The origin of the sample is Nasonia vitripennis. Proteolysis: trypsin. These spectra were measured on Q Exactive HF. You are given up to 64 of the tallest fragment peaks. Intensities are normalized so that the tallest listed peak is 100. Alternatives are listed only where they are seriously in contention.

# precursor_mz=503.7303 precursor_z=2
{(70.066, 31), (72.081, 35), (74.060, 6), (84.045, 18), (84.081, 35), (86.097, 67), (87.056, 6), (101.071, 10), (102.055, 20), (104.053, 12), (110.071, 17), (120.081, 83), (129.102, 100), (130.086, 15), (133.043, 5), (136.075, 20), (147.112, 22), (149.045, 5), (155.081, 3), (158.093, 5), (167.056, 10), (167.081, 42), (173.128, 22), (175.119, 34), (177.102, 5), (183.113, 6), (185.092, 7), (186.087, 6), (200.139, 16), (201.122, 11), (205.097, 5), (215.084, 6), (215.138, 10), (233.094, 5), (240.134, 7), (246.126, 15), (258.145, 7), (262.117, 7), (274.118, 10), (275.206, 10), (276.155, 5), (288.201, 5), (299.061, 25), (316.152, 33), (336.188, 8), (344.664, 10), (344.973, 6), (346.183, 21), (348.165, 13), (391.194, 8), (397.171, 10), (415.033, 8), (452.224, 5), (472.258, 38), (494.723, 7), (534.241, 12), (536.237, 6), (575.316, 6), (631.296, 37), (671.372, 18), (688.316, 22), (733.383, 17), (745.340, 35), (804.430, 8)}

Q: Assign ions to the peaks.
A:
| m/z | ion |
|---|---|
| 70.066 | P immonium |
| 87.056 | a2 |
| 104.053 | M immonium |
| 120.081 | F immonium |
| 158.093 | y1-NH3 |
| 175.119 | y1 |
| 262.117 | b3 |
| 316.152 | y7(2+) |
| 344.664 | y8(2+) |
| 346.183 | y4 |
| 494.723 | parent-H2O(2+) |
| 534.241 | y6 |
| 631.296 | y7 |
| 688.316 | y8 |
| 745.340 | y9 |

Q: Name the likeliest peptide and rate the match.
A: GGFGGPGMGGGR [confident, 99%]

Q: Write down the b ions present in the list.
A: b3.